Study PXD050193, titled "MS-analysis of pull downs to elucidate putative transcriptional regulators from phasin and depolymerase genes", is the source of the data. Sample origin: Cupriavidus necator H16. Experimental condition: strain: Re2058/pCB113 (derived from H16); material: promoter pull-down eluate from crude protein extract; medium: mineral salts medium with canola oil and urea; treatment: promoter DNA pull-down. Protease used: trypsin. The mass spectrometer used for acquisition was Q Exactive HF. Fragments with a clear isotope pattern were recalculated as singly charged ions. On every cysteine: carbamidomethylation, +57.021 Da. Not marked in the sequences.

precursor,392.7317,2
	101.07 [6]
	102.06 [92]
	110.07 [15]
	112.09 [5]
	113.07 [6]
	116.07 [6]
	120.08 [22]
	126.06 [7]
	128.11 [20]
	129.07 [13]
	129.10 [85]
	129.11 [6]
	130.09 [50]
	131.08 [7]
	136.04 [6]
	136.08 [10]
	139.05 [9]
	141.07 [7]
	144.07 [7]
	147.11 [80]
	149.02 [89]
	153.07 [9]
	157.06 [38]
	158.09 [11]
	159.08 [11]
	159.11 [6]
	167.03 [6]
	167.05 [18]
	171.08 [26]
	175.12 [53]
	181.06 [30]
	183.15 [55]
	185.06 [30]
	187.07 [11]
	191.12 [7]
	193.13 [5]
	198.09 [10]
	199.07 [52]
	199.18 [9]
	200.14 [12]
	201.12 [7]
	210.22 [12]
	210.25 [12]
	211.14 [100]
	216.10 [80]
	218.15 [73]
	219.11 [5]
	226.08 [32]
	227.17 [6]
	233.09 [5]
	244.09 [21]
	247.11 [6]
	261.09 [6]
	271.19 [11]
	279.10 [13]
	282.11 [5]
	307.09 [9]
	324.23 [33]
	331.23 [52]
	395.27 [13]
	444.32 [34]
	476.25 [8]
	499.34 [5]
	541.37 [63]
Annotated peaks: 147.11 -> y1; 218.15 -> y2; 331.23 -> y3; 444.32 -> y4; 541.37 -> y5; 271.19 -> y5++; 244.09 -> b2; 129.10 -> y1-H2O; 130.09 -> y1-NH3; 200.14 -> y2-H2O; 201.12 -> y2-NH3; 226.08 -> b2-H2O; 216.10 -> a2; 324.23 -> int PLI; 395.27 -> int PLIA; 102.06 -> imm(E)
Possible sequences:
- NEPLIAK	98%
Modified residues: none
Chemical formula: C35H61N9O11
Bond coverage: 5 of 6
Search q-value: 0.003
From protein: Polyribonucleotide nucleotidyltransferase (pnp, Q0KCT4)
Order taken from the database: N1-E2